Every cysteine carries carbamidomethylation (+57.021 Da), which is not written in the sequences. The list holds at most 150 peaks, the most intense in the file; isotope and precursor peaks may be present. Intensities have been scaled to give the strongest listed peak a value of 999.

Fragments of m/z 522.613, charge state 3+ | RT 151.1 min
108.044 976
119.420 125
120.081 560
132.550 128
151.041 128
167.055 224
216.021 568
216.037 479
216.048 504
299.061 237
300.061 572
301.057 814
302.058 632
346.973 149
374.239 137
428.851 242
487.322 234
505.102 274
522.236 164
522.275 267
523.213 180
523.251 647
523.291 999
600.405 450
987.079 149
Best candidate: GM[Oxidation]LEDVASFIINLK
Match confidence: about even
Runners-up: none
Measured neutral mass: 1564.817 Da
Identified fragments: 120.081: imm F | 600.405: y5 | 487.322: y4 | 374.239: y3

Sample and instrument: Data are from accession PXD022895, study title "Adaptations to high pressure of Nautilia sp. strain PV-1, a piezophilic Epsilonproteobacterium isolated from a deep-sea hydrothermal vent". Species sampled: Nautilia sp. PV-1. The sample: strain: PV-1; material: cells; genome: NZ_CP026530. Digestion of the proteins employed trypsin. MS instrument: Q Exactive HF.